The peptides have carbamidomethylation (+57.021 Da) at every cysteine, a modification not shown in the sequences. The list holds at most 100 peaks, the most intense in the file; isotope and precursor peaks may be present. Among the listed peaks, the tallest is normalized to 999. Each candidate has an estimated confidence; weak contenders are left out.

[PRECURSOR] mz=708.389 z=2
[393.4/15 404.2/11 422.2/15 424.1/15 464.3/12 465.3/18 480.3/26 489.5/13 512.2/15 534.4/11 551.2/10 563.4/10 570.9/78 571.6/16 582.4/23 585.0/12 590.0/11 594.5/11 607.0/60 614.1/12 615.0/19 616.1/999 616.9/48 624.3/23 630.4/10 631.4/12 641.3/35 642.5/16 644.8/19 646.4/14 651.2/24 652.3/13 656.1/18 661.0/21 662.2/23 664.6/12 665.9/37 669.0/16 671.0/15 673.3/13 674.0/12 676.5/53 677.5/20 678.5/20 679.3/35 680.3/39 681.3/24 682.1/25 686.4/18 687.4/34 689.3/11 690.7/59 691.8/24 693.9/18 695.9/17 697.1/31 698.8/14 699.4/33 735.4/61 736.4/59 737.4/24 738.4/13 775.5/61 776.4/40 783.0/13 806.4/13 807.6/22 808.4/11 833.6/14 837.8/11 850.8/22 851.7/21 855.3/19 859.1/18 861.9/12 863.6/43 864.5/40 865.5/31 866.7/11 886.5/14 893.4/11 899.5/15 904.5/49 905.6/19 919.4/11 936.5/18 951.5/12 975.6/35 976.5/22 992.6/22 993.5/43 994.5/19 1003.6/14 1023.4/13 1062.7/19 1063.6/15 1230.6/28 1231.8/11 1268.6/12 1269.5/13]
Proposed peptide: NAPASAEPVVSVFK
P(correct): 99%
Modified residues: none | Chemical formula: C64H102N16O20 | Calculated mass: 1414.7456 Da | Bond coverage: 5 of 13 | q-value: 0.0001 | Order not shown by the fragments: N1-A2, P3-S5, P8-V10, S11-K14
Annotation:
y4 480.3
y12^2 616.1
b7-17 624.3
b7 641.3
precursor-18^2 699.4
y7 775.5
y7 13C 776.4
y8 904.5
y8 13C 905.6
y9 975.6
y9 13C 976.5
y12 1230.6
y12 13C 1231.8

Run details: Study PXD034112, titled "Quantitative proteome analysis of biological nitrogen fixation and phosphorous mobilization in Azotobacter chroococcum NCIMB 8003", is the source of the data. Experimental condition: organism: Azotobacter chroococcum; strain: NCIMB 8003; material: cells. Peptides were generated by digestion with trypsin. Peptides were fragmented with CID and the spectra were recorded on Orbitrap Fusion. Low-resolution MS/MS; allow 0.5 m/z on fragment masses.